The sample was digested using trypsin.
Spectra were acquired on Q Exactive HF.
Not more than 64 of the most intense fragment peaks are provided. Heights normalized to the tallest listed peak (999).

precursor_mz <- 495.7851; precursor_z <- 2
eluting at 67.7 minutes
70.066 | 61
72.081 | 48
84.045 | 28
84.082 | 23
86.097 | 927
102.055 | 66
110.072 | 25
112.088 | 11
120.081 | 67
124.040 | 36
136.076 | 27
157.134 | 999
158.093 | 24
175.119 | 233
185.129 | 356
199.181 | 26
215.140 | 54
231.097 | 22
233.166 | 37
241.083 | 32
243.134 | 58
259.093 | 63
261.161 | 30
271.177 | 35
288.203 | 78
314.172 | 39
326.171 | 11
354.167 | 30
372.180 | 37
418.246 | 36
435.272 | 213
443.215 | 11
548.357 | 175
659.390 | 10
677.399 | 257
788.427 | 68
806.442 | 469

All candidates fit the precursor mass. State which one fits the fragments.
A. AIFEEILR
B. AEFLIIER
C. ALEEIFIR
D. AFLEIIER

Option C.

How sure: 99%
Annotation: imm E-H2O (84.045), imm L/I (86.097), imm E (102.055), imm R-NH3 (112.088), imm F (120.081), a2 (157.134), y1-NH3 (158.093), y1 (175.119), b2 (185.129), int(LE-CO) (215.140), int(EE-CO) (231.097), int(IF-CO) (233.166), int(EE-H2O) (241.083), int(LE) (243.134), int(EE) (259.093), int(IF) (261.161), y2-NH3 (271.177), y2 (288.203), b3 (314.172), int(LEE-H2O) (354.167), int(LEE) (372.180), y3-NH3 (418.246), y3 (435.272), b4 (443.215), y4 (548.357), y5-H2O (659.390), y5 (677.399), y6-H2O (788.427), y6 (806.442)